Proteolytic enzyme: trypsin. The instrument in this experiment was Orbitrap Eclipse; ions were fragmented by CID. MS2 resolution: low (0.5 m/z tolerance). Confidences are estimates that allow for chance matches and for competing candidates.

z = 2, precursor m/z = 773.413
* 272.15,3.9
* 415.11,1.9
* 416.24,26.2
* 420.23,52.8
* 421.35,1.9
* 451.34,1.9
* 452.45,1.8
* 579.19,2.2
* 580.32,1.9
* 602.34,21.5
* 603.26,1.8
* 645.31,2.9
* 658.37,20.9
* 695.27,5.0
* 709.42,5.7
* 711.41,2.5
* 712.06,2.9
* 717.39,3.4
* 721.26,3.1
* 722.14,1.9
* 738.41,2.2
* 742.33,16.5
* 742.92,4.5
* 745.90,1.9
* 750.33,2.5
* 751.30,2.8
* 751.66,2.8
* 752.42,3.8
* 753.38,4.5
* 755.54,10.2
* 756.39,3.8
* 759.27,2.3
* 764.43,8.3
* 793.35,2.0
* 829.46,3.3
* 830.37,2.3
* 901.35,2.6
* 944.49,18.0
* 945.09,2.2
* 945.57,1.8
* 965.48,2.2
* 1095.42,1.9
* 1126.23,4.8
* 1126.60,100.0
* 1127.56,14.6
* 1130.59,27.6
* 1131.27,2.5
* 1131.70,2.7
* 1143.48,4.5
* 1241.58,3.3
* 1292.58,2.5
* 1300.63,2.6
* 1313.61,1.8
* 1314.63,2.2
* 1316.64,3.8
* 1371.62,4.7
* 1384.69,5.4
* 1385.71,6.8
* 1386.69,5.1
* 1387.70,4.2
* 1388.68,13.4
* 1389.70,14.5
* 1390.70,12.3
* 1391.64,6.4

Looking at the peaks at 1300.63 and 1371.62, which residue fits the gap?
Between the peaks lies a gap of 70.99, matching alanine (A), for which the residue mass is 71.04.

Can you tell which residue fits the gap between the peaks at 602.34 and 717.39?
Observed difference: 115.05. Matching residue: aspartate (D). Residue mass: 115.03.

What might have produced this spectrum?
[TMTpro]-DPQALDADGIAR (99%)

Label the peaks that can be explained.
416.24 (y(4)), 420.23 (b(1)), 421.35 (b(1) 13C), 602.34 (y(6)), 603.26 (y(6) 13C), 645.31 (b(3)), 717.39 (y(7)), 764.43 (precursor-H2O^2), 829.46 (b(5)), 944.49 (b(6)), 1126.60 (y(11)), 1127.56 (y(11) 13C), 1130.59 (b(8)), 1300.63 (b(10)), 1371.62 (b(11))

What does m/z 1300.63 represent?
It is b(10) at m/z 1300.63: the first 10 residues (DPQALDADGI), charge 1+.

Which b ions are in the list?
b1, b3, b5, b6, b8, b10 and b11.

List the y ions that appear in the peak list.
y4, y6, y7 and y11.